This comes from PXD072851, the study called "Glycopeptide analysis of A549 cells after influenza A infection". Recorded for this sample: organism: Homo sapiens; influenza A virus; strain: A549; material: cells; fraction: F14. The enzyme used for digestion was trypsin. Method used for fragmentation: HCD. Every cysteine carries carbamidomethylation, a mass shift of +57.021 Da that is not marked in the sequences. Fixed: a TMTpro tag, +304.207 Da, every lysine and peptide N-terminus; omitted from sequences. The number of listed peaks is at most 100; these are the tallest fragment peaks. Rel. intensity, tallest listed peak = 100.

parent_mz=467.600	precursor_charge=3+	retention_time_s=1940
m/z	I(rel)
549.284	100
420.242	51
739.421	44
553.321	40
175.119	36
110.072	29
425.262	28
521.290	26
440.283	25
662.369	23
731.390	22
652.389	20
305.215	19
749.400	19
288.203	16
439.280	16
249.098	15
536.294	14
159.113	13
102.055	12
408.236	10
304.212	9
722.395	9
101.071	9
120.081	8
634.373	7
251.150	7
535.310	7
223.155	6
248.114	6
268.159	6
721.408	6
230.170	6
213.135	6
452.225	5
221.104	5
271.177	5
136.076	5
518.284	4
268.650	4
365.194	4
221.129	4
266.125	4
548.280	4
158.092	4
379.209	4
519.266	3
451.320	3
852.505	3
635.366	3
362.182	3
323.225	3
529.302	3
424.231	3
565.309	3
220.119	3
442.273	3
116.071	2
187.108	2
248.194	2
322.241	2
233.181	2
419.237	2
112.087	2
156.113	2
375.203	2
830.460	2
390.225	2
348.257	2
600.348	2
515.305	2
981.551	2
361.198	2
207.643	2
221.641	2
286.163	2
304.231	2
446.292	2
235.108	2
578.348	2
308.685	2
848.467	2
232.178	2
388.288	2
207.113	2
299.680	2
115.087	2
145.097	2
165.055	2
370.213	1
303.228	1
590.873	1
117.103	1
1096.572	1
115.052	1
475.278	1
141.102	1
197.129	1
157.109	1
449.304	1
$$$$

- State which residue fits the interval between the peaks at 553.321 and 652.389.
  Difference 99.068, in line with valine (V) (residue mass 99.068).

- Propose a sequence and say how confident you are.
  1. DEISVQHIR: 0.99

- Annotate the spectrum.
  immonium Q 101.071
immonium E 102.055
immonium H 110.072
immonium R-17 112.087
y1-18 157.109
y1-17 158.092
internal-SV-28 159.113
y1 175.119
internal-SV 187.108
y3(2+) 213.135
internal-HI-28 223.155
internal-HI 251.150
internal-QH 266.125
y4-17(2+) 268.650
y2-17 271.177
y2 288.203
tag ion 305.215
internal-VQH 365.194
y6(2+) 370.213
internal-QHI 379.209
y3-17 408.236
b1 420.242
y3 425.262
internal-SVQH 452.225
a2 521.290
y4-18 535.310
y4-17 536.294
b2 549.284
y4 553.321
a3 634.373
y5-17 635.366
y5 652.389
b3 662.369
y6-18 721.408
y6-17 722.395
b4-18 731.390
y6 739.421
b4 749.400
b5-18 830.460
b5 848.467
y7 852.505
y8 981.551